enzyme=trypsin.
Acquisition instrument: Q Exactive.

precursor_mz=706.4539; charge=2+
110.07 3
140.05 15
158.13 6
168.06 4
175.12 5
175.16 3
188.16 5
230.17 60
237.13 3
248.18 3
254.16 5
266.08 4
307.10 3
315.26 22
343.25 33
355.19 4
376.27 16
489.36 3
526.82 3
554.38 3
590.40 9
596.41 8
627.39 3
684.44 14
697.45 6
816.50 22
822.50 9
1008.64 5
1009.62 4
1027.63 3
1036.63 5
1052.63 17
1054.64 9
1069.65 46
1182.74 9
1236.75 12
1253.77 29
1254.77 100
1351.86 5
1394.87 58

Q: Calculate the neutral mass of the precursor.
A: By the relation M = (m/z − 1.00728) × 2, M is 1410.893 Da.

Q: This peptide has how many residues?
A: A total of 8 residues.

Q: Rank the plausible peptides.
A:
1. [TMT6plex]-IPRPETLK[TMT6plex]: very strong, 98%

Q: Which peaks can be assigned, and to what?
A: 230.17 (tag ion) | 315.26 (a(1)) | 343.25 (b(1)) | 376.27 (y(1)) | 489.36 (y(2)) | 526.82 (y(7)-NH3 2+) | 590.40 (y(3)) | 596.41 (b(3)) | 697.45 (prec-H2O 2+) | 816.50 (y(5)) | 822.50 (b(5)) | 1008.64 (a(7)) | 1036.63 (b(7)) | 1052.63 (y(7)-NH3) | 1069.65 (y(7))

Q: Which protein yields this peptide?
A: Collagen IV NC1 domain-containing protein (V9GW22), residues 1702 to 1709 (not unique: other genes encoding it, 1).

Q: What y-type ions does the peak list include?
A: y1, y2, y3, y5 and y7.

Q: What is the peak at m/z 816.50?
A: The peak at m/z 816.50 is the ion y(5), which here means the last 5 residues (PETLK), charge 1+.

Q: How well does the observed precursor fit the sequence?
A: By calculation the m/z is 706.4555, which means an error of -2.3 ppm.